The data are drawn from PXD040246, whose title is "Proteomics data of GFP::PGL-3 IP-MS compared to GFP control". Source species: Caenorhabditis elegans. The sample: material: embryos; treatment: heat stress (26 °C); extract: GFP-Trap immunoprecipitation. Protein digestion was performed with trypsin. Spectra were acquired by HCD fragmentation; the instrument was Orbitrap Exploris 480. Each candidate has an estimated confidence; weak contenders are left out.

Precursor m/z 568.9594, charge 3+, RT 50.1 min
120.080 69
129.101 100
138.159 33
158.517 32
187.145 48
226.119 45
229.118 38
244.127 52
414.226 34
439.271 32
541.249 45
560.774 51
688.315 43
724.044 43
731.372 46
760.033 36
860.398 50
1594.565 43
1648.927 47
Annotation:
y4: 541.25
y5: 688.32
y7: 860.40
y9++: 560.77
y12++: 731.37
b2: 244.13
b2-H2O: 226.12
b7-H2O++: 414.23
VE internal: 229.12
imm(F): 120.08
Top hit: DKLVEFLTAFHNDR (confidence 90%)
PTMs: none; Elemental formula: C77H117N21O23; Theoretical neutral mass: 1703.8631 Da; Intensity explained: 53%; From protein: MO25-like protein 2 (mop-25.2, O18211); Location: 303-316; Organism: Caenorhabditis elegans; Observed mass: 1703.856 Da; Order not shown by the fragments: D1-K2, L3-E5, F6-L7, T8-A9, H11-R14